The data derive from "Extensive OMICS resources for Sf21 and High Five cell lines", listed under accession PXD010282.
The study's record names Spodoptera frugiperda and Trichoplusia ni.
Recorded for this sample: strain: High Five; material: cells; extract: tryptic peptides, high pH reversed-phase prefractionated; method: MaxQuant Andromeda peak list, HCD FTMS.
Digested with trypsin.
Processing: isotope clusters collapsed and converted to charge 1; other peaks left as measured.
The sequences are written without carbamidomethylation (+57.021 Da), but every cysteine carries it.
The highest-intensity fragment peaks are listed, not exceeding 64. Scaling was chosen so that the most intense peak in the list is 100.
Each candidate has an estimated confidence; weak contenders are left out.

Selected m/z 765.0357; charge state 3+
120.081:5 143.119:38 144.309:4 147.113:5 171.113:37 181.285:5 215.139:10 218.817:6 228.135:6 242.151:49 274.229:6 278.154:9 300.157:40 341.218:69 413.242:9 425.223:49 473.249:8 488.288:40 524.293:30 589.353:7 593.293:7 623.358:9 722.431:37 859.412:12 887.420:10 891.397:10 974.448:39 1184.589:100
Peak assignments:
- 473.249: y4
- 887.420: y7
- 974.448: y8
- 1184.589: y10
- 891.397: y15^2+
- 171.113: b2
- 300.157: b3
- 413.242: b4
- 143.119: a2
- 120.081: imm. F
Top hit: GLEIVSDFTM[Oxidation]PISYNHSPNR
Estimated probability: 0.90
Other candidates: none
Elemental formula: C100H153N27O33S; Theoretical neutral mass: 2292.0845 Da; Precursor mass error: +0.3 ppm; Intensity explained: 45%; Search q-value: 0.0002; Protein match: Uncharacterized protein LOC113496197 (LOC113496197, A0A7E5VS14); Protein positions: 140-159; Organism: Trichoplusia ni; Residues the ladder does not order: G1-L2, S6-M10, P11-I12, Y14-H16, S17-R20